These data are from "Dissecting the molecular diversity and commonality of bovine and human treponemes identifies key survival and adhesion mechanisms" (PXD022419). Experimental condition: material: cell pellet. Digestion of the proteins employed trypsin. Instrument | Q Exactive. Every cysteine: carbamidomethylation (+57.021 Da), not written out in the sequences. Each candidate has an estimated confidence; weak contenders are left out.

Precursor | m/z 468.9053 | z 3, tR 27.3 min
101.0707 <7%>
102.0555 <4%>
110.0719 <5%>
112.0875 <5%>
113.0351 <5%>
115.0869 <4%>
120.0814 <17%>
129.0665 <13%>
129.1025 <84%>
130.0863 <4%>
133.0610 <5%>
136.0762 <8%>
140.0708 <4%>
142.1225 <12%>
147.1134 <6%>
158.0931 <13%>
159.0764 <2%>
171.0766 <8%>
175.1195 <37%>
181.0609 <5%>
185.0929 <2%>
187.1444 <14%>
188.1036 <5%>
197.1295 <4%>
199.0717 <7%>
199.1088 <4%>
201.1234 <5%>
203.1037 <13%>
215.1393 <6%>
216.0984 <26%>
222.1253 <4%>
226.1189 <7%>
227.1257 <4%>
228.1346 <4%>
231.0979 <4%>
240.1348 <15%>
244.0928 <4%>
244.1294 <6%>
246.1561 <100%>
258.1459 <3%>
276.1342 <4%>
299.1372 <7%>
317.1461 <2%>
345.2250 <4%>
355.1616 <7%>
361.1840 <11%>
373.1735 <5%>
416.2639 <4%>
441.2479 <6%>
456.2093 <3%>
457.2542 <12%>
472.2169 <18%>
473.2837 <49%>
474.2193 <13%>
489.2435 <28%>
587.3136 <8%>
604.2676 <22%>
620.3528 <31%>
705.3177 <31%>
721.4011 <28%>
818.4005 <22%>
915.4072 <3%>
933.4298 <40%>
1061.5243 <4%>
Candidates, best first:
#1 ITEKDITDQDAR (prob. 99%)
Mods: none
Formula: C57H97N17O24
Theoretical neutral mass: 1403.6892 Da
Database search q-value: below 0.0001
From protein: Metallo-beta-lactamase domain-containing protein (HMPREF9195_02188, A0AA87TDZ6)
Residues: 32-43
Neutral mass: 1403.694 Da
Explained peaks: 246.1561 (y2) | 933.4298 (y8) | 175.1195 (y1) | 705.3177 (y6) | 489.2435 (y4) | 604.2676 (y5) | 818.4005 (y7) | 472.2169 (y4-NH3) | 240.1348 (internal EK-H2O) | 187.1444 (a2) | 158.0931 (y1-NH3) | 474.2193 (internal TEKD) | 203.1037 (internal TE-CO) | 361.1840 (y3) | 355.1616 (internal EKD-H2O) | 101.0707 (immonium Q) | 215.1393 (b2) | 244.1294 (internal KD) | 373.1735 (internal EKD) | 112.0875 (immonium R-NH3) | 1061.5243 (y9) | 231.0979 (internal TE) | 197.1295 (b2-H2O) | 102.0555 (immonium E) | 244.0928 (internal DQ) | 258.1459 (internal EK)
Probably co-isolated: TNTFGAVAR/2 at m/z 468.75, with 216.0984 (b2) | 317.1461 (b3) | 345.2250 (y3) | 416.2639 (y4) | 473.2837 (y5) | 620.3528 (y6) | 721.4011 (y7)